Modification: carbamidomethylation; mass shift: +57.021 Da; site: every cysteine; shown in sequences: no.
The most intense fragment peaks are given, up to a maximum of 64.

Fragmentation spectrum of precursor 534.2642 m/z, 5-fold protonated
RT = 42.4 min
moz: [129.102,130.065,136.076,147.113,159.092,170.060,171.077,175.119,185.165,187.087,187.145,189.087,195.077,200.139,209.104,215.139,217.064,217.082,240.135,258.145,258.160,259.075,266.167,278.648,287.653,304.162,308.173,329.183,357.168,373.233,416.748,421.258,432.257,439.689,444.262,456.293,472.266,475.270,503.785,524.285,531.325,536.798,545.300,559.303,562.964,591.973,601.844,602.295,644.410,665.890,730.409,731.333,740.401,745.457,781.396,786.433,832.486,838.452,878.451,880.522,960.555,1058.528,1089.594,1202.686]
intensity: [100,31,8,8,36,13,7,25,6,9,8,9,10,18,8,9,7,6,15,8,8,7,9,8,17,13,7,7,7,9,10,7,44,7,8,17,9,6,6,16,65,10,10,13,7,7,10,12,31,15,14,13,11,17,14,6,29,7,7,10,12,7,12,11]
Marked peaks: {"y1": 175.119, "y2": 304.162, "y3": 432.257, "y4": 531.325, "y4^2": 266.167, "y5": 644.410, "y6": 745.457, "y6^2": 373.233, "y7": 832.486, "y7^2": 416.748, "y8": 960.555, "y9": 1089.594, "y9^2": 545.300, "y10": 1202.686, "y10^2": 601.844, "y11^2": 665.890, "y11^3": 444.262, "y12^2": 730.409, "y14^2": 838.452, "y14^3": 559.303, "b2": 200.139, "b3": 329.183, "b5": 602.295, "b6": 731.333, "b7^2": 439.689, "y8-NH3^2": 472.266, "b6-H2O^2": 357.168, "internal-ST-H2O": 171.077, "internal-TI-CO": 187.145, "internal-ST": 189.087, "internal-TI": 215.139, "internal-ES": 217.082, "internal-KE-H2O": 240.135, "internal-KE": 258.145, "Imm-W": 159.092}
Candidate: AKESWEM[Oxidation]NSEEKLEQSTIVKER
Probability: 99%
Modifications: oxidation on M7; Formula: C112H183N31O42S; Matched intensity: 59%; Taxon: Homo sapiens; Precursor neutral mass: 2666.285 Da; Order taken from the database: A1-K2, S4-W5, S9-E10

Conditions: The sample comes from Homo sapiens. Experimental condition: clinical group: histologically normal; time: fetal; material: ovary; extract: basic reversed-phase peptide fractionation; method: basic reversed-phase fractionation, LTQ Orbitrap Elite; fraction: 17. For digestion, trypsin was used. How were the ions fragmented? By HCD.